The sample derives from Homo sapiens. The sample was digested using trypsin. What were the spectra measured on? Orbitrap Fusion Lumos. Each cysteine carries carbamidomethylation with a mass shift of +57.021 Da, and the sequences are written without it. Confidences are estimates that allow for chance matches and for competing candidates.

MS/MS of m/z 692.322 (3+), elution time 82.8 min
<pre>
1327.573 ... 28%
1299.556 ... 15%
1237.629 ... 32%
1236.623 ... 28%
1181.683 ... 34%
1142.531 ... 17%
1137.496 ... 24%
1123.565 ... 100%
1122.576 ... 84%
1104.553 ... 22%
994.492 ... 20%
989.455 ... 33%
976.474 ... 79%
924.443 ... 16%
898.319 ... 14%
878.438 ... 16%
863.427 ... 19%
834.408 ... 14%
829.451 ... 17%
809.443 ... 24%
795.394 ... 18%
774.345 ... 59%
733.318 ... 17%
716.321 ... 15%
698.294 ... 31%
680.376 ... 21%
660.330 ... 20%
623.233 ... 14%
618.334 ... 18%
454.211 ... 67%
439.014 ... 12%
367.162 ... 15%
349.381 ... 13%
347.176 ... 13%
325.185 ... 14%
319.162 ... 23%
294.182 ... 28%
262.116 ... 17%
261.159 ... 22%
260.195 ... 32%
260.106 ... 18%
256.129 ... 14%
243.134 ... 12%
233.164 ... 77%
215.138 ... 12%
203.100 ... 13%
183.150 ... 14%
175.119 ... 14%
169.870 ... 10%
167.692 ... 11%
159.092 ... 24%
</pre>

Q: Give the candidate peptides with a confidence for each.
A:
1. PGTELLHCENEDLICFK | 99%

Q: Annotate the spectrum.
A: y2 294.182, y3 454.211, y5 680.376, y6 795.394, y7 924.443, y10 1327.573, y16++ 989.455, b3 256.129, b12++ 698.294, b4-H2O 367.162

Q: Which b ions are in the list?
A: b3 and b12.

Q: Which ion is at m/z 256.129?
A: Ion b3 is the peak at m/z 256.129: the first 3 residues (PGT), charge 1+.

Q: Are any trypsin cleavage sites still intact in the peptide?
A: None were missed.

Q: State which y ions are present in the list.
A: y2, y3, y5, y6, y7, y10 and y16.